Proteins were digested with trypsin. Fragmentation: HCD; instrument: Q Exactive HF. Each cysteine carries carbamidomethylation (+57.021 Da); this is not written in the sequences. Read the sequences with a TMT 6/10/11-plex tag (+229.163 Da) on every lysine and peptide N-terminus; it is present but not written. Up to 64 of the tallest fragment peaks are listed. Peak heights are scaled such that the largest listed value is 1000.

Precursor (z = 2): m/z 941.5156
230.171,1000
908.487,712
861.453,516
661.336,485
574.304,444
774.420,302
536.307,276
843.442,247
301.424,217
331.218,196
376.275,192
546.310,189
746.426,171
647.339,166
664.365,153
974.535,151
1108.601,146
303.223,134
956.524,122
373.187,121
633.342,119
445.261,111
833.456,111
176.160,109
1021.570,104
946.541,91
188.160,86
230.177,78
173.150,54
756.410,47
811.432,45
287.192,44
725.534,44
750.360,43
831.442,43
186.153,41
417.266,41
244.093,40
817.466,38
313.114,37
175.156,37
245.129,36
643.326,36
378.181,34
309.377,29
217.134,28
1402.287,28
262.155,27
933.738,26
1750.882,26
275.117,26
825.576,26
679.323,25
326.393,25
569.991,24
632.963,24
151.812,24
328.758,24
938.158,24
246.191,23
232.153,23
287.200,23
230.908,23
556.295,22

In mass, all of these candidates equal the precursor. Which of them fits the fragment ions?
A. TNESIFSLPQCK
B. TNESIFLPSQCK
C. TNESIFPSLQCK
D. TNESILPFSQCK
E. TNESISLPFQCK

The peptide is TNESISLPFQCK (E). Number of matched b and y ions: 9 for A, 9 for B, 9 for C, 9 for D and 14 for E.

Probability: 99%
Peak annotations: 376.275 (y1 +K), 536.307 (y2 +C), 664.365 (y3 +Q), 811.432 (y4 +F), 908.487 (y5 +P), 1021.570 (y6 +L), 1108.601 (y7 +S), 331.218 (b1 +T), 445.261 (b2 +N), 574.304 (b3 +E), 661.336 (b4 +S), 774.420 (b5 +I), 861.453 (b6 +S), 974.535 (b7 +L), 647.339 (y3-NH3), 556.295 (b3-H2O), 643.326 (b4-H2O), 756.410 (b5-H2O), 843.442 (b6-H2O), 956.524 (b7-H2O), 303.223 (a1), 417.266 (a2), 546.310 (a3), 633.342 (a4), 746.426 (a5), 833.456 (a6), 946.541 (a7), 217.134 (int(PF-CO)), 244.093 (int(NE)), 245.129 (int(PF)), 373.187 (int(PFQ)), 230.171 (intact tag)